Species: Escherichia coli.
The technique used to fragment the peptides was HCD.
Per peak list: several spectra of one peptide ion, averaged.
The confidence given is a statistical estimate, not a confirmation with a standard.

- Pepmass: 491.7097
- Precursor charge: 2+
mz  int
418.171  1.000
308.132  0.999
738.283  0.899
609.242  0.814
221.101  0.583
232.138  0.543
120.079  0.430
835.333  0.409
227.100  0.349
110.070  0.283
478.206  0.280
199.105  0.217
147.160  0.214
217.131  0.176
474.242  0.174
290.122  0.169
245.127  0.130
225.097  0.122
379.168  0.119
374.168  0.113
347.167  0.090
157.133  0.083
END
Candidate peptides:
1. FPEMMDGR | firm, 99%
PTMs: none
Chemical formula: C41H63N11O13S2
Matched intensity: 66%
Cleavages seen: 6 of 7
From protein: Bifunctional purine biosynthesis protein PurH (purH, P15639)
Residues: 60-67
Order taken from the database: G7-R8
Assignments: 120.08 F immonium; 199.11 internal-PE-CO; 217.13 a2; 227.10 internal-PE; 232.14 y2; 245.13 b2; 347.17 y3; 374.17 b3; 418.17 y7++; 478.21 y4; 609.24 y5; 738.28 y6; 835.33 y7